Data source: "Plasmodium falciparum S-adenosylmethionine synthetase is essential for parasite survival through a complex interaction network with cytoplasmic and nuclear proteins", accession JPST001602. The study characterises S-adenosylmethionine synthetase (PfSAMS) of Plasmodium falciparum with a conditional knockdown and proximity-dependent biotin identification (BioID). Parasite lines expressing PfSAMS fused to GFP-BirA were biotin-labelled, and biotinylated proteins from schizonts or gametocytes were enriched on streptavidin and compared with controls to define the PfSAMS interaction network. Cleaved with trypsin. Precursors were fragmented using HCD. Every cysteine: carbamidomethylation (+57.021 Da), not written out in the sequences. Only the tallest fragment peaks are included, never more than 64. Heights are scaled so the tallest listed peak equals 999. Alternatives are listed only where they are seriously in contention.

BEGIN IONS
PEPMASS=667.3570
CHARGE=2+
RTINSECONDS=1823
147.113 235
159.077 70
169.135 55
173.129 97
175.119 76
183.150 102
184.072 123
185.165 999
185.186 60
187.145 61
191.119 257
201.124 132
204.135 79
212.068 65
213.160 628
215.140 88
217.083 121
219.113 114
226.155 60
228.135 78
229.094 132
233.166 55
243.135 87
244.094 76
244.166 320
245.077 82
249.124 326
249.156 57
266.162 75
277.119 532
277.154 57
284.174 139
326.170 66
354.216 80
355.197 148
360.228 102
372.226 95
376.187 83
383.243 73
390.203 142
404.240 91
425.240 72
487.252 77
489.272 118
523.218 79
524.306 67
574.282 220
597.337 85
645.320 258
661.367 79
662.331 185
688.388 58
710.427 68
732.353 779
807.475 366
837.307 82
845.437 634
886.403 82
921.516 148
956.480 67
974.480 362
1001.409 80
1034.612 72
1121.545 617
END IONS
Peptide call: LVFELSASDQPK
Certainty: 99%
Elemental formula: C60H96N14O20; Calculated monoisotopic mass: 1332.6925 Da; Precursor error: +5.2 ppm; Explained intensity: 67%; Observed mass: 1332.699 Da
Ions assigned:
147.113 y1
159.077 internal-SA
173.129 internal-LS-CO
185.165 a2
201.124 internal-LS
213.160 b2
215.140 internal-EL-CO
226.155 y2-H2O
243.135 internal-EL
244.094 internal-DQ
244.166 y2
249.124 internal-FE-CO
277.119 internal-FE
354.216 y3-H2O
355.197 y3-NH3
360.228 b3
372.226 y3
376.187 internal-VFE
390.203 internal-FEL
487.252 y4
489.272 b4
574.282 y5
645.320 y6
732.353 y7
845.437 y8
974.480 y9
1121.545 y10
Looks chimeric with: NNYDENSMLNPIDVVHK/3 at m/z 667.99, with b2 229.094, y2 284.174, y3 383.243, y5 597.337, y7 807.475, b7 837.307, y8 921.516